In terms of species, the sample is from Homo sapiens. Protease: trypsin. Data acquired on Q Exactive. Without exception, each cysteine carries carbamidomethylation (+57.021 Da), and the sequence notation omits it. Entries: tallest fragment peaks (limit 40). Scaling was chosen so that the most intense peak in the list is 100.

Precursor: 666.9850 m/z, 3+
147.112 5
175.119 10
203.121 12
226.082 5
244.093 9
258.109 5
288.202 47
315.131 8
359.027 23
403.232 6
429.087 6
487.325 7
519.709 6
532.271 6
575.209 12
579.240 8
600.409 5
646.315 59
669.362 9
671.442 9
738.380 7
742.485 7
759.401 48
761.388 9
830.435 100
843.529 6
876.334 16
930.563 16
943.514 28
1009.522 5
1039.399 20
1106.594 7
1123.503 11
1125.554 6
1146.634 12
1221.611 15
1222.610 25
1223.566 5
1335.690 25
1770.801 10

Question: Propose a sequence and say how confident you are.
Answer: QDAYDGKDYIALNEDLR
Probability correct: 0.99

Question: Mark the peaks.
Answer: 175.119 [y1], 226.082 [b2-H2O], 244.093 [b2], 288.202 [y2], 315.131 [b3], 403.232 [y3], 519.709 [b9-H2O++], 532.271 [y4], 575.209 [b5-H2O], 646.315 [y5], 759.401 [y6], 761.388 [y13++], 830.435 [y7], 876.334 [b8-NH3], 943.514 [y8], 1039.399 [b9-NH3], 1106.594 [y9], 1221.611 [y10]